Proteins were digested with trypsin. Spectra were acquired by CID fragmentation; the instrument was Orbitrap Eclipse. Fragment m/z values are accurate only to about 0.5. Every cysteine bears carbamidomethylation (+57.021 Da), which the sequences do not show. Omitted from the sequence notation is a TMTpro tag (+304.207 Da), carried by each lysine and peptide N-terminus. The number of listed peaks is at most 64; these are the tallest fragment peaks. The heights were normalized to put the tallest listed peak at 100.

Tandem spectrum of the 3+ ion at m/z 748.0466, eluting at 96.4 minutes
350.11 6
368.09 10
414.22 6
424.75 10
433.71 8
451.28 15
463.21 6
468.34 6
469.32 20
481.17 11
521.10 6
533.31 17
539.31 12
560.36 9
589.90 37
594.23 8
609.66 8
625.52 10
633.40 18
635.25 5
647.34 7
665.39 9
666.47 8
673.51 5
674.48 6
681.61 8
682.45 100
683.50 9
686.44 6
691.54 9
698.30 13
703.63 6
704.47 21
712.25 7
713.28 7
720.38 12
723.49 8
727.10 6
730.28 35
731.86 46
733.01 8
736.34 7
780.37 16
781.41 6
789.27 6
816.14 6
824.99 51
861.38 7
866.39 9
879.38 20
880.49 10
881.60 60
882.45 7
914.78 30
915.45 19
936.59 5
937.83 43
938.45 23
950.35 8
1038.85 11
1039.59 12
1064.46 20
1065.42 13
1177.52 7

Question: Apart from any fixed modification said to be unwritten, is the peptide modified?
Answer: Yep: oxidation on M18.

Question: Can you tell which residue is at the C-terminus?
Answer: M, methionine.

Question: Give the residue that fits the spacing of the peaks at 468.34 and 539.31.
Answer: The gap equals 70.97 and corresponds to alanine (A), which has a residue mass of 71.04.

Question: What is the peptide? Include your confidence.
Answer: YAPTEAQLNAVDALIDSM(ox) (0.99)

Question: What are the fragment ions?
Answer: [(368.09, "y3 +DSM(ox)"), (481.17, "y4 +I"), (594.23, "y5 +L"), (665.39, "y6 +A"), (780.37, "y7 +D"), (879.38, "y8 +V"), (950.35, "y9 +A"), (1064.46, "y10 +N"), (1177.52, "y11 +L"), (468.34, "b1 +Y"), (539.31, "b2 +A"), (866.39, "b5 +PTE"), (433.71, "b5^2"), (589.90, "b8^2 +AQL"), (682.45, "b10^2 +NA"), (731.86, "b11^2 +V"), (824.99, "b13^2 +DA"), (881.60, "b14^2 +L"), (937.83, "b15^2 +I"), (350.11, "y3-H2O"), (463.21, "y4-H2O"), (861.38, "y8-H2O"), (673.51, "b10-H2O^2"), (781.41, "y7+i"), (880.49, "y8+i"), (1065.42, "y10+i")]

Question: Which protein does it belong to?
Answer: X-ray repair cross-complementing protein 5 (XRCC5, P13010), residues 444 to 461.

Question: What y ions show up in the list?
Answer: y3, y4, y5, y6, y7, y8, y9, y10 and y11.

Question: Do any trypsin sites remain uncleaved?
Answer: No.